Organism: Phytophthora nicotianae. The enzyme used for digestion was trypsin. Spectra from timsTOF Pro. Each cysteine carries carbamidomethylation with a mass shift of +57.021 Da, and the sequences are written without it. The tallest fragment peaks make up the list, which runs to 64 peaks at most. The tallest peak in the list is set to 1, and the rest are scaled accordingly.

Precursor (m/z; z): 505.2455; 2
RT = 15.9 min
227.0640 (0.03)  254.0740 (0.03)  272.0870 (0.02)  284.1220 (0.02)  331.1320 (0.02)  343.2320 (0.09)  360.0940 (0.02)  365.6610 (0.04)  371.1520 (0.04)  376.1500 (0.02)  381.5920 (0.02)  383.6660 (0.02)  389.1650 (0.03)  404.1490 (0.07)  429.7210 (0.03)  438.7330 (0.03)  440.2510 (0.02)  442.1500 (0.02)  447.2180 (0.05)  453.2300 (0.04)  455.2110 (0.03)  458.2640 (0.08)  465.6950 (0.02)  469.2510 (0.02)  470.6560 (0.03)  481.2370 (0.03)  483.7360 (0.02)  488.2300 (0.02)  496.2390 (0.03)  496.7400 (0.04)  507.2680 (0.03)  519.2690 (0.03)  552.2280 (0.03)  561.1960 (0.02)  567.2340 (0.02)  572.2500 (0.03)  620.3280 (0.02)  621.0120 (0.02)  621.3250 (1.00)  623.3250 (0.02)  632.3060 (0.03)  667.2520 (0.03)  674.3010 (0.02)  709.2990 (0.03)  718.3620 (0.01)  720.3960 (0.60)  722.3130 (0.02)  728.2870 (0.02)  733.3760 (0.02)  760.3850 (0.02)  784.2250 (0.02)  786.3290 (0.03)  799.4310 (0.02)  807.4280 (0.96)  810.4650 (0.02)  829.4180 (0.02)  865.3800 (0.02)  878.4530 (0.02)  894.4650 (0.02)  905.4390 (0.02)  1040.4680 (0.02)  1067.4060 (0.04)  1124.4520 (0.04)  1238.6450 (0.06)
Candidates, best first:
1) DSSVYDPVK, 99%
Modified residues: none
Molecular formula: C44H68N10O17
Precursor error: +0.1 ppm
Share of listed intensity explained: 71%
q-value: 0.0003
Identified fragments:
227.0640 (0.03)(?)  254.0740 (0.03)(?)  272.0870 (0.02)(b3-H2O)  284.1220 (0.02)(?)  331.1320 (0.02)(?)  343.2320 (0.09)(y3)  360.0940 (0.02)(?)  365.6610 (0.04)(?)  371.1520 (0.04)(b4-H2O)  376.1500 (0.02)(int(YDP))  381.5920 (0.02)(?)  383.6660 (0.02)(?)  389.1650 (0.03)(b4)  404.1490 (0.07)(?)  429.7210 (0.03)(?)  438.7330 (0.03)(y8-H2O^2)  440.2510 (0.02)(y4-H2O)  442.1500 (0.02)(?)  447.2180 (0.05)(?)  453.2300 (0.04)(?)  455.2110 (0.03)(?)  458.2640 (0.08)(y4)  465.6950 (0.02)(?)  469.2510 (0.02)(?)  470.6560 (0.03)(?)  481.2370 (0.03)(?)  483.7360 (0.02)(?)  488.2300 (0.02)(?)  496.2390 (0.03)(parent-H2O^2)  496.7400 (0.04)(parent-NH3^2)  507.2680 (0.03)(?)  519.2690 (0.03)(?)  552.2280 (0.03)(b5)  561.1960 (0.02)(?)  567.2340 (0.02)(?)  572.2500 (0.03)(?)  620.3280 (0.02)(?)  621.0120 (0.02)(?)  621.3250 (1.00)(y5)  623.3250 (0.02)(?)  632.3060 (0.03)(?)  667.2520 (0.03)(b6)  674.3010 (0.02)(?)  709.2990 (0.03)(?)  718.3620 (0.01)(?)  720.3960 (0.60)(y6)  722.3130 (0.02)(?)  728.2870 (0.02)(?)  733.3760 (0.02)(?)  760.3850 (0.02)(?)  784.2250 (0.02)(?)  786.3290 (0.03)(?)  799.4310 (0.02)(?)  807.4280 (0.96)(y7)  810.4650 (0.02)(?)  829.4180 (0.02)(?)  865.3800 (0.02)(?)  878.4530 (0.02)(?)  894.4650 (0.02)(y8)  905.4390 (0.02)(?)  1040.4680 (0.02)(?)  1067.4060 (0.04)(?)  1124.4520 (0.04)(?)  1238.6450 (0.06)(?)